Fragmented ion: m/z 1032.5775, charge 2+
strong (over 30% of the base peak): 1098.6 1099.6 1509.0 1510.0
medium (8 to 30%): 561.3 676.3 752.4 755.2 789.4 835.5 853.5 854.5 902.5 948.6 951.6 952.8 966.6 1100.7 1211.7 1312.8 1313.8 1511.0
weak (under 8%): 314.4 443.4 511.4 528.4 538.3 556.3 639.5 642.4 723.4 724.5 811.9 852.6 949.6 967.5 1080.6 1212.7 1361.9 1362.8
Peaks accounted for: 1098.6 (y10), 1509.0 (y14), 1099.6 (y10 iso1), 1510.0 (y14 iso1), 966.6 (b9), 902.5 (y8), 1211.7 (y11), 676.3 (y6), 755.2 (y14^2), 1312.8 (y12), 948.6 (b9-H2O), 1313.8 (y12 iso1), 853.5 (b8), 835.5 (b8-H2O), 789.4 (y7), 561.3 (y5), 752.4 (b7), 556.3 (b5), 949.6 (b9-H2O iso1), 443.4 (b4), 724.5 (a7), 1080.6 (y10-H2O), 967.5 (b9 iso1), 1212.7 (y11 iso1), 528.4 (a5), 314.4 (b3), 538.3 (b5-H2O)
Hits:
* LEAELPVTIPVIIDGKEVE: high
PTMs: none; Calculated monoisotopic mass: 2063.1402 Da; Explained intensity: 81%; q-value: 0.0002; Neutral mass: 2063.140 Da

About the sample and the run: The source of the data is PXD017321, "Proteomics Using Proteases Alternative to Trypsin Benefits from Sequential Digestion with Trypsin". Source species: Schizosaccharomyces pombe OY26. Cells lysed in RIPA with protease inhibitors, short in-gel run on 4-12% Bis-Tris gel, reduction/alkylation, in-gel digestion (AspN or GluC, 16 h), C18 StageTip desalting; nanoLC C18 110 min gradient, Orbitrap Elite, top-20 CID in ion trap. Conditions of this sample: strain: oy26; material: whole cell lysate; extract: in-gel digest with GluC. Protease for the digest: Glu-C. Fragmentation was carried out by CID, with LTQ Orbitrap Elite as the instrument. The fragment scans are low resolution (about ±0.5 m/z).